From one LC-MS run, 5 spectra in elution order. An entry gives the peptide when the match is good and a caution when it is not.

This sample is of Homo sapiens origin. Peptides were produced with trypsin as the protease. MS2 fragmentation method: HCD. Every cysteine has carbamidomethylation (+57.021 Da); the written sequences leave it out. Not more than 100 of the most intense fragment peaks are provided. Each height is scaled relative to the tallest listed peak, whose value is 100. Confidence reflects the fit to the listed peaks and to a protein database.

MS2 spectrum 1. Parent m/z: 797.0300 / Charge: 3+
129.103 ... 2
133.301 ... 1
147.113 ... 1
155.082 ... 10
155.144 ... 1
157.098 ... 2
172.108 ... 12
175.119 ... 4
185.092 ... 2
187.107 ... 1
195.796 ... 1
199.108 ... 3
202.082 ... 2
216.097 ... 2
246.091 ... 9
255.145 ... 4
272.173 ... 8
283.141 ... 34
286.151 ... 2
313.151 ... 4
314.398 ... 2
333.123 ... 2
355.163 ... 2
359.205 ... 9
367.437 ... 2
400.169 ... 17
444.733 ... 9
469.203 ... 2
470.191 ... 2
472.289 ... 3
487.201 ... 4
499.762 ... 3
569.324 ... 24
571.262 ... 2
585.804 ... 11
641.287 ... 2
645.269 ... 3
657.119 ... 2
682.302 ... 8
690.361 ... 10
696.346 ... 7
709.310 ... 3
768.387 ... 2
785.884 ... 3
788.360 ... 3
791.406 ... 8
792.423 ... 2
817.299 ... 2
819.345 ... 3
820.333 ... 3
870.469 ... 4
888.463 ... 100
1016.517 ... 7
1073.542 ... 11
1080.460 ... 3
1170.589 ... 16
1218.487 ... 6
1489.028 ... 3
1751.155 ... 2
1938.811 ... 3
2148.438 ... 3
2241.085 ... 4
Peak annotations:
  175.119 y1 +R
  272.173 y2 +P
  359.205 y3 +S
  472.289 y4 +L
  690.361 y6 +SM
  791.406 y7 +T
  888.463 y8 +P
  444.733 y8^2
  1016.517 y9 +Q
  1073.542 y10 +G
  1170.589 y11 +P
  585.804 y11^2
  246.091 b2 +MN
  333.123 b3 +S
  645.269 b6 +PSQ
  1218.487 b12
  255.145 y2-NH3
  499.762 y9-H2O^2
  155.082 internal PG
  157.098 internal SP-CO
  185.092 internal SP
  199.108 internal PT
  202.082 internal NS
  216.097 internal SQ
  283.141 internal PGQ
  313.151 internal PSQ
  400.169 internal PGMN
Putative IDs: {"MNSPSQSSPGMNPGQPTSMLSPR via the M+1 peak": "medium", "MNSPSQSSPGMN[+0.9840]PGQPTSMLSPR": "very low"}
Observed mass: 2388.068 Da (M+1 peak)

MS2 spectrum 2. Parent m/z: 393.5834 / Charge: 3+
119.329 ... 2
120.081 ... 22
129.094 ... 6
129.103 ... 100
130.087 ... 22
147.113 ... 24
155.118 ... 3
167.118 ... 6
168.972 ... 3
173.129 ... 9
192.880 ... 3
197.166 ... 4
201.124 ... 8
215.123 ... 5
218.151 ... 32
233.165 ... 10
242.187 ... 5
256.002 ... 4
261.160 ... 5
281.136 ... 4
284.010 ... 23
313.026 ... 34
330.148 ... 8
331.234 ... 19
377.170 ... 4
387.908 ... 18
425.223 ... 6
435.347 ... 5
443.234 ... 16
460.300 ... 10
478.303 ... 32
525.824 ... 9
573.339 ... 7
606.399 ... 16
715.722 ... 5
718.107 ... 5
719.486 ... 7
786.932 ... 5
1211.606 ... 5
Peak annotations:
  147.113 y1 +K
  218.151 y2 +A
  331.234 y3 +L
  478.303 y4 +F
  606.399 y5 +K
  719.486 y6 +L
  460.300 y8^2 +SL
  525.824 y9^2 +M
  573.339 b5
  129.103 y1-H2O
  130.087 y1-NH3
  201.124 y2-NH3
  330.148 b3-NH3
  443.234 b4-NH3
  387.908 prec-NH3^3
  233.165 internal FL-CO
  242.187 internal LK
  261.160 internal FL
  120.081 immonium F
Putative IDs: {"KMSLLKFLAK": "high"}
Modified residues: none
Formula: C56H99N13O12S
Theoretical neutral mass: 1177.7257 Da
Mass error: +2.3 ppm
Intensity explained: 72%
Observed mass: 1177.728 Da

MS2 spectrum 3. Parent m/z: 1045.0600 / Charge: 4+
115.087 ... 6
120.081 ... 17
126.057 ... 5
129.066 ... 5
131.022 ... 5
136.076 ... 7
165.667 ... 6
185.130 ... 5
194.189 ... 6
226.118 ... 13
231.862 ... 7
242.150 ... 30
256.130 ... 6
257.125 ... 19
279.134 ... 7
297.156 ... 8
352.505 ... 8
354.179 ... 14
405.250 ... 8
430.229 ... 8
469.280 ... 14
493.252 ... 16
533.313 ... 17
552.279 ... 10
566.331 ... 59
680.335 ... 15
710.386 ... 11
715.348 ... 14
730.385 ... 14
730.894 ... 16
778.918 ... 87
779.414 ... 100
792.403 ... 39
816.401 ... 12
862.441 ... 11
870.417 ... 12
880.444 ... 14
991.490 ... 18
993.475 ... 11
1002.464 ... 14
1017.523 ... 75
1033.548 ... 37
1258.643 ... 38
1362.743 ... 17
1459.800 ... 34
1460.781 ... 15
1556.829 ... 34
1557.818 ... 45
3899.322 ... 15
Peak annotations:
  469.280 y4
  566.331 y5 +P
  1362.743 y12
  1459.800 y13 +P
  730.385 y13^2
  1556.829 y14 +P
  778.918 y14^2
  242.150 b2 +LQ
  533.313 b5 +PPP
  1033.548 b9
  1258.643 b11 +PQ
  354.179 internal QQP
  405.250 internal PPPL
  552.279 internal PPTQQ
  680.335 internal PPTQQQ
  779.414 y14^2+i
Putative IDs: {"LQPPPLQQMPQPPTQQQVTILQQPPPLQAMQQPPPQK via the M+1 peak": "medium", "LQPPPLQQMPQPPTQQQ[+0.9840]VTILQQPPPLQAMQQPPPQK": "very low"}
Observed mass: 4176.211 Da (M+1 peak)

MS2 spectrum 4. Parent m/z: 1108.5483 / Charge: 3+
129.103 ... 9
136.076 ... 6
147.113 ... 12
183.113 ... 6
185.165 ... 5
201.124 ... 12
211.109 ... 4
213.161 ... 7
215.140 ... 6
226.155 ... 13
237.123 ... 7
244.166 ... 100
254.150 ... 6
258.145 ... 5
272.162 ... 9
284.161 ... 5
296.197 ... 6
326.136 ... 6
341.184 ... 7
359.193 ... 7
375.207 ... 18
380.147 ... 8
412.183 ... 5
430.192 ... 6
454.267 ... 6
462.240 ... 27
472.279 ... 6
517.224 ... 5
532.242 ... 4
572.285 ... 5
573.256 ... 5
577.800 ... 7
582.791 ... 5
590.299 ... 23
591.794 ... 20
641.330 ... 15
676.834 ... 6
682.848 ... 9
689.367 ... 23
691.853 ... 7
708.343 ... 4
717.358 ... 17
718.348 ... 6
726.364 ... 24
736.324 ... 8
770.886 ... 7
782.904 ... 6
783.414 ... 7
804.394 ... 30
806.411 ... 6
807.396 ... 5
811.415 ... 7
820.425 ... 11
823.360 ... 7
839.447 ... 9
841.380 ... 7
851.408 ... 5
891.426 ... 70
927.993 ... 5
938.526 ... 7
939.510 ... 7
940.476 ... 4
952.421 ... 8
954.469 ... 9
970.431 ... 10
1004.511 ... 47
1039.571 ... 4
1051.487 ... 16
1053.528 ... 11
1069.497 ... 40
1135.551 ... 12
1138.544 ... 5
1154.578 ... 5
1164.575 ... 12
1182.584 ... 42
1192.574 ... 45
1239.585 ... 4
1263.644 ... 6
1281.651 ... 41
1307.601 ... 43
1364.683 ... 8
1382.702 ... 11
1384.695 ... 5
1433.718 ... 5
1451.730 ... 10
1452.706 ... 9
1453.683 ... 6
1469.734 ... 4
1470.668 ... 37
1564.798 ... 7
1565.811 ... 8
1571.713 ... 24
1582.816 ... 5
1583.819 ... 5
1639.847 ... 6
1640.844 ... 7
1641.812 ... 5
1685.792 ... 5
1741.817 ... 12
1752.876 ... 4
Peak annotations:
  147.113 y1 +K
  244.166 y2 +P
  375.207 y3 +M
  462.240 y4 +S
  590.299 y5 +Q
  689.367 y6 +V
  804.394 y7 +D
  891.426 y8 +S
  1004.511 y9 +L
  1135.551 y10 +M
  1192.574 y11 +G
  1307.601 y12 +D
  1470.668 y13 +Y
  1571.713 y14 +T
  1741.817 y16 +GL
  736.324 b7
  823.360 b8 +S
  412.183 b8^2
  970.431 b9 +F
  1069.497 b10 +V
  1182.584 b11 +L
  591.794 b11^2
  1281.651 b12 +V
  641.330 b12^2
  1382.702 b13 +T
  691.853 b13^2
  1469.734 b14 +S
  1582.816 b15 +L
  1639.847 b16 +G
  820.425 b16^2
  129.103 y1-H2O
  226.155 y2-H2O
  572.285 y5-H2O
  1433.718 y27-NH3^2
  211.109 b2-H2O
  326.136 b3-H2O
  952.421 b9-H2O
  1051.487 b10-H2O
  1164.575 b11-H2O
  582.791 b11-H2O^2
  1263.644 b12-H2O
  1364.683 b13-H2O
  682.848 b13-H2O^2
  1451.730 b14-H2O
  726.364 b14-H2O^2
  1564.798 b15-H2O
  782.904 b15-H2O^2
  811.415 b16-H2O^2
  201.124 a2
  185.165 internal VL-CO
  213.161 internal VL
  215.140 internal LT
  254.150 internal GLT-H2O
  258.145 internal SLG
  272.162 internal GLT
  359.193 internal TSLG
  380.147 internal TYD
  430.192 internal SDVQ
  136.076 immonium Y
  1565.811 b15-H2O+i
  1583.819 b15+i
  1640.844 b16+i
Putative IDs: {"EVDPTGHSFVLVTSLGLTYDGMLSDVQSMPK": "high"}
Modified residues: none
Formula: C146H231N35O49S2
Theoretical neutral mass: 3322.6101 Da
Mass error: +3.9 ppm
Intensity explained: 81%
Observed mass: 3322.623 Da

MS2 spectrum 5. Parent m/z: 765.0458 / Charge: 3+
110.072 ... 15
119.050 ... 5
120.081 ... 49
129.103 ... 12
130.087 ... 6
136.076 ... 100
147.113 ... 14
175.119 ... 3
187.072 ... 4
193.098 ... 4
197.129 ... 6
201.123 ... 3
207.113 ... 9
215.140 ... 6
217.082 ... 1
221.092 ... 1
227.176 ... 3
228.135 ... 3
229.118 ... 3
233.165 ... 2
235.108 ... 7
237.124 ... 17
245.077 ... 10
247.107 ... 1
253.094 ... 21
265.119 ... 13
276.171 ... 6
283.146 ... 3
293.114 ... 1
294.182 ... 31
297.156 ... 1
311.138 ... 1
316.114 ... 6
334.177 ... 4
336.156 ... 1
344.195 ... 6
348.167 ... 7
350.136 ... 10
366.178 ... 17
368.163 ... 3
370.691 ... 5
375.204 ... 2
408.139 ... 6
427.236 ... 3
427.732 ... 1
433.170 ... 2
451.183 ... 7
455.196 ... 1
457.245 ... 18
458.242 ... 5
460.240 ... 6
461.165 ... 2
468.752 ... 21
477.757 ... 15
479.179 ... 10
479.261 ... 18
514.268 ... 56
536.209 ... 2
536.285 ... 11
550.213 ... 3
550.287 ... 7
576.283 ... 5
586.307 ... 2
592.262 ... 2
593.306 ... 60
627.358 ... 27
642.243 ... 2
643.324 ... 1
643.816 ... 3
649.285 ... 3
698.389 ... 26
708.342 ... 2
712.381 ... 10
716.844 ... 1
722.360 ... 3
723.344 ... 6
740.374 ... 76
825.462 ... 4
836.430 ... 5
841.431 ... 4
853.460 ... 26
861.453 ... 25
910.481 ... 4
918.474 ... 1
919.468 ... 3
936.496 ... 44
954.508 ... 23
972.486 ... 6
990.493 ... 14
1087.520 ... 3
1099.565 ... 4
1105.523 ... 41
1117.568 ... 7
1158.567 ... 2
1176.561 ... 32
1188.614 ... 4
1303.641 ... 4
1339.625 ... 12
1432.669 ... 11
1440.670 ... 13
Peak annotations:
  147.113 y1 +K
  294.182 y2 +F
  457.245 y3 +Y
  514.268 y4 +G
  698.389 y6 +AI
  861.453 y7 +Y
  990.493 y8 +E
  1105.523 y9 +D
  1176.561 y10 +A
  1339.625 y11 +Y
  1440.670 y12 +T
  643.324 y16^3
  253.094 b2 +HD
  366.178 b3 +I
  479.261 b4 +L
  593.306 b5 +N
  297.156 b5^2
  740.374 b6 +F
  370.691 b6^2
  853.460 b7 +L
  427.236 b7^2
  954.508 b8 +T
  477.757 b8^2
  1117.568 b9 +Y
  1188.614 b10 +A
  1303.641 b11 +D
  1432.669 b12 +E
  716.844 b12^2
  129.103 y1-H2O
  130.087 y1-NH3
  276.171 y2-H2O
  972.486 y8-H2O
  1087.520 y9-H2O
  348.167 b3-H2O
  576.283 b5-NH3
  722.360 b6-H2O
  723.344 b6-NH3
  836.430 b7-NH3
  936.496 b8-H2O
  468.752 b8-H2O^2
  1099.565 b9-H2O
  550.287 b9-H2O^2
  712.381 a6
  825.462 a7
  187.072 internal AD
  193.098 internal GY-CO
  197.129 internal LT-H2O
  201.123 internal DI-CO
  207.113 internal YA-CO
  215.140 internal LT
  217.082 internal DE-CO
  221.092 internal GY
  227.176 internal IL
  228.135 internal LN
  229.118 internal DI
  235.108 internal YA
  237.124 internal TY-CO
  245.077 internal DE
  247.107 internal TY-H2O
  265.119 internal TY
  283.146 internal YF-CO
  293.114 internal EY
  311.138 internal YF
  316.114 internal ADE
  334.177 internal IGY
  336.156 internal TYA
  350.136 internal YAD
  368.163 internal GYF
  375.204 internal LNF
  408.139 internal DEY
  451.183 internal TYAD
  479.179 internal YADE
  110.072 immonium H
  120.081 immonium F
  136.076 immonium Y
Putative IDs: {"HDILNFLTYADEYAIGYFK": "high"}
Modified residues: none
Formula: C110H153N23O31
Theoretical neutral mass: 2292.1103 Da
Mass error: +2.3 ppm
Intensity explained: 91%
Observed mass: 2292.116 Da